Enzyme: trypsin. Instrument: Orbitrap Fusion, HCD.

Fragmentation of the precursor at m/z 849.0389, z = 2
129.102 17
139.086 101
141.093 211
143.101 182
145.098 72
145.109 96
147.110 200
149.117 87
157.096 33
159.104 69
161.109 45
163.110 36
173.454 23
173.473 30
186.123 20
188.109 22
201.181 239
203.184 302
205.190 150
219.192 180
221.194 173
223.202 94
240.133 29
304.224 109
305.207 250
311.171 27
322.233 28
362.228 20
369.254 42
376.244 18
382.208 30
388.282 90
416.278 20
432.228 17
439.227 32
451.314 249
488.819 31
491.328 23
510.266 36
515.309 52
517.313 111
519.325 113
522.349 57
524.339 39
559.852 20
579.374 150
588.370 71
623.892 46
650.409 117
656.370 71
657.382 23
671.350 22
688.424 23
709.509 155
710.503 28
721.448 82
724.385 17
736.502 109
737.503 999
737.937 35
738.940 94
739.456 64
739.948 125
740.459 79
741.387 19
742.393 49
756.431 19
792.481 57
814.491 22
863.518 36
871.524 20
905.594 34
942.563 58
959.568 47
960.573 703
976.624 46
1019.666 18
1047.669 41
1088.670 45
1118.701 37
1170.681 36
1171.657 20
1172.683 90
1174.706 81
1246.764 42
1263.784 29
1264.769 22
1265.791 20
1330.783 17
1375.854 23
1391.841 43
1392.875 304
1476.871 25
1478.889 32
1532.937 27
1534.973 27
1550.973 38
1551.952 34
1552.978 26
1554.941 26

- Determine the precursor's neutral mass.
  1696.063 Da, from (m/z − 1.00728) × 2.

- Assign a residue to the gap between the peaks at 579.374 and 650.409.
  Observed difference: 71.035. Matching residue: alanine (A). Residue mass: 71.037.

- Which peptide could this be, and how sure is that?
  {"[+304.2054]-K[+304.2054]PAAAAGAK[+304.2054]": "99%"}

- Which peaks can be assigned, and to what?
  451.314 [y1], 522.349 [y2], 579.374 [y3], 650.409 [y4], 721.448 [y5], 792.481 [y6], 863.518 [y7], 960.573 [y8], 737.503 [b1], 905.594 [b3], 976.624 [b4], 488.819 [b4++], 1047.669 [b5], 524.339 [b5++], 1118.701 [b6], 559.852 [b6++], 588.370 [b7++], 1246.764 [b8], 623.892 [b8++], 709.509 [a1], 240.133 [PAA internal], 311.171 [PAAA internal], 382.208 [PAAAA internal], 439.227 [PAAAAG internal]

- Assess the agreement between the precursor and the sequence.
  We calculate m/z 849.0455, so the error is -7.7 ppm.

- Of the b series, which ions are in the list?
  b1, b3, b4, b5, b6, b7 and b8.